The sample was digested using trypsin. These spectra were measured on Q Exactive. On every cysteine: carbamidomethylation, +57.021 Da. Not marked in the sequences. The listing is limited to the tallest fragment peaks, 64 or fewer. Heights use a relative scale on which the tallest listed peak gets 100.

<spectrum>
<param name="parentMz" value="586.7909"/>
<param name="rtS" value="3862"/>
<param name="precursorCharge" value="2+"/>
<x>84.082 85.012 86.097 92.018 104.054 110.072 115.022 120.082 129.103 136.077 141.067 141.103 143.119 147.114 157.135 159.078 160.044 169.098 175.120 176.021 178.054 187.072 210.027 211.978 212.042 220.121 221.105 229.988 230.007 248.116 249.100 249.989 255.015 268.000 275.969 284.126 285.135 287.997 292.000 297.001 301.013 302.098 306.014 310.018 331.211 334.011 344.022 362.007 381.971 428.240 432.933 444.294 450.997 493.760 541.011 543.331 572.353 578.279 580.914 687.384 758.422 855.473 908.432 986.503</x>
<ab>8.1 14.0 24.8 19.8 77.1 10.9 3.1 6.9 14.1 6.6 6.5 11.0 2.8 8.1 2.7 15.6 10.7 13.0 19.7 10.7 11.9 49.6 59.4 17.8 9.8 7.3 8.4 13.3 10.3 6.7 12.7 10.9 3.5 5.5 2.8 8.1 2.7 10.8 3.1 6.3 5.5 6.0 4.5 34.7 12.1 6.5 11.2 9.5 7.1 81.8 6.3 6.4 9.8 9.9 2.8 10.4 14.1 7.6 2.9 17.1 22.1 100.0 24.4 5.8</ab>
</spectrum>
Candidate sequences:
* GEMPADQLGVR (99%)
Monoisotopic mass: 1171.5656 Da
Matched intensity: 51%
Bonds covered: 8 of 10
Observed mass: 1171.567 Da
Order not fixed by the main ion series: G1-E2, G9-V10
Identified fragments:
ion	m/z
y1	175.120
y3	331.211
y4	444.294
y5	572.353
y6	687.384
y7	758.422
y8	855.473
y8^2	428.240
y9	986.503
y9^2	493.760
b2	187.072
a2	159.078
precursor-17^2	578.279
internal PA-28	141.103
internal PA	169.098
internal PAD	284.126
imm. L/I	86.097
imm. M	104.054